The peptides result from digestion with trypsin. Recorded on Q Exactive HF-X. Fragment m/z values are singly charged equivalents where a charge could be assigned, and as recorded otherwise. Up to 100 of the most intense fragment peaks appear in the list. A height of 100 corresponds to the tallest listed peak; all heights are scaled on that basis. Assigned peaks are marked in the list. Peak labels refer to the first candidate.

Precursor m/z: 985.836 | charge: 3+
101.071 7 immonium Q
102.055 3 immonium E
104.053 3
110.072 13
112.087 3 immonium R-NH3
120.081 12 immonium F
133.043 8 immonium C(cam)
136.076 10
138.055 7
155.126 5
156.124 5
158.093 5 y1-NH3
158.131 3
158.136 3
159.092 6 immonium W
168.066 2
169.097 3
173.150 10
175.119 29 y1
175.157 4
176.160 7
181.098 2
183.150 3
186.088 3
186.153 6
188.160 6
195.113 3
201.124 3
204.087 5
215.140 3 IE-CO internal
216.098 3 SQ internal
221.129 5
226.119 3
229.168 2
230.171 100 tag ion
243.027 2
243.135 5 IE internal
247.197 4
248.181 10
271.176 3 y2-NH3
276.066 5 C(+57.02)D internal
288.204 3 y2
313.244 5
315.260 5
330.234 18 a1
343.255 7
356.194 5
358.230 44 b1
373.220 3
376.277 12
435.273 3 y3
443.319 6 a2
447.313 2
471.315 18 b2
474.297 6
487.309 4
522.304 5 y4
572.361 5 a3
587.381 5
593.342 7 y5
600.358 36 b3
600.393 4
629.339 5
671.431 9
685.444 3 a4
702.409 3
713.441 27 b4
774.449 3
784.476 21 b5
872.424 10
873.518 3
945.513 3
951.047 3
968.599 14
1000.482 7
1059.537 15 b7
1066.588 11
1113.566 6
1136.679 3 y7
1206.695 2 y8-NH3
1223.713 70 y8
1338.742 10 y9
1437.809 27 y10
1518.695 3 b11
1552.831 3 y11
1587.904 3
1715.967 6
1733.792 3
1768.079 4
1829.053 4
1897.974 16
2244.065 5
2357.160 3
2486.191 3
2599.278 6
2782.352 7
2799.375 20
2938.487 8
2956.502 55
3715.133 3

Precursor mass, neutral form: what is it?
Take the m/z, subtract 1.00728, multiply what remains by 3, and you get 2954.486 Da.

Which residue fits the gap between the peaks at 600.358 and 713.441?
With a residue mass of 113.084, leucine or isoleucine (L/I) matches the gap of 113.083.

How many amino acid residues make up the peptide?
21 residues.

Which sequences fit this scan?
(+229.16)-QIELAC(+57.02)DSQEDVDSWK(+229.16)ASFLR
ID confidence: 99%